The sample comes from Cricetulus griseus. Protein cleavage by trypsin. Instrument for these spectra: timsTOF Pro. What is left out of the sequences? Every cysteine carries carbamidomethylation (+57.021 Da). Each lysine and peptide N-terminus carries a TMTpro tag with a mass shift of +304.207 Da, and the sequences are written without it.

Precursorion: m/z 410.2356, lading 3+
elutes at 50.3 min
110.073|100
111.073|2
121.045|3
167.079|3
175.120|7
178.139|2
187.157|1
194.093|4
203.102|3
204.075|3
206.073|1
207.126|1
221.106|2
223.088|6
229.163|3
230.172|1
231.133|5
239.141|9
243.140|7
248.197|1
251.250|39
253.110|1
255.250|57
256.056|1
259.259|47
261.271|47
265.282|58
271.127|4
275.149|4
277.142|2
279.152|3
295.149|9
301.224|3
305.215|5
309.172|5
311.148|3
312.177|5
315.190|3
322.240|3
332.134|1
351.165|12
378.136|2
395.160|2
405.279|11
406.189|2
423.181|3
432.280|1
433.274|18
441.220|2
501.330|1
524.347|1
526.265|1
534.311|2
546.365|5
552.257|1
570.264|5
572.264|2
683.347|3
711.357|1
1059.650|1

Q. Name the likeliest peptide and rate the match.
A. QLLEEHR (confident, 99%)

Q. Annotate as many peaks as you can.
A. {"imm(H)": 110.073, "b1": 433.274, "a1": 405.279, "y2-NH3": 295.149, "y1": 175.120, "cleaved tag": 305.215, "y4": 570.264, "y2": 312.177, "b2": 546.365, "y5": 683.347, "y3": 441.220, "y4-H2O": 552.257}

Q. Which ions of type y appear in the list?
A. y1, y2, y3, y4 and y5.

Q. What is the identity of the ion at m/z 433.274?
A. Peak at m/z 433.274, assigned b1: the first residue (Q), charge 1+.

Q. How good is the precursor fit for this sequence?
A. theoretical_mz=410.2372; error=-3.8 ppm.